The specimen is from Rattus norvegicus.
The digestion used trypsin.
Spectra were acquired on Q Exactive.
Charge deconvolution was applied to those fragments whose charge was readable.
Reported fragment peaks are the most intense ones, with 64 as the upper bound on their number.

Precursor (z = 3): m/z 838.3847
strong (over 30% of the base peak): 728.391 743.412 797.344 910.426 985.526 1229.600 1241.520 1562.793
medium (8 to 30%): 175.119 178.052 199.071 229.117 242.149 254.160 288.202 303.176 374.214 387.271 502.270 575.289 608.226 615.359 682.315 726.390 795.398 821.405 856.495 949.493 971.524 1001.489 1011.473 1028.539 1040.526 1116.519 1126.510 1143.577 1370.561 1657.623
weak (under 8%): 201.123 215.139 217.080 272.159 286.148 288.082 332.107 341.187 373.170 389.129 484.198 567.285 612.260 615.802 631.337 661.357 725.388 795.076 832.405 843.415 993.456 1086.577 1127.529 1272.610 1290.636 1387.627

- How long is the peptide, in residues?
  22 amino acid residues.

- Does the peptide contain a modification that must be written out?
  Yes, the peptide carries deamidation on N13.

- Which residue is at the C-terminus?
  It is arginine (R).

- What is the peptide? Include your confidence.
  RPSPEDDLTDDEN[Deamidated]GDIQLQAQR
ID confidence: very high, 99%

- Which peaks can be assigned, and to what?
  175.12 y1; 199.07 internal TD-18; 201.12 internal DL-28; 215.14 internal LT; 217.08 internal TD; 229.12 internal DL; 242.15 internal IQ; 254.16 b2; 286.15 y2-17; 288.08 internal N[Deamidated]GD; 303.18 y2; 332.11 internal TDD; 341.19 b3; 374.21 y3; 502.27 y4; 567.29 b5; 612.26 b11-18(2+); 615.36 y5; 682.32 b6; 726.39 y6-17; 743.41 y6; 797.34 b7; 856.50 y7; 910.43 b8; 971.52 y8; 993.46 b9-18; 1011.47 b9; 1028.54 y9; 1126.51 b10; 1143.58 y10; 1241.52 b11; 1272.61 y11; 1370.56 b12; 1387.63 y12; 1657.62 b15

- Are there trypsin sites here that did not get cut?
  It has none.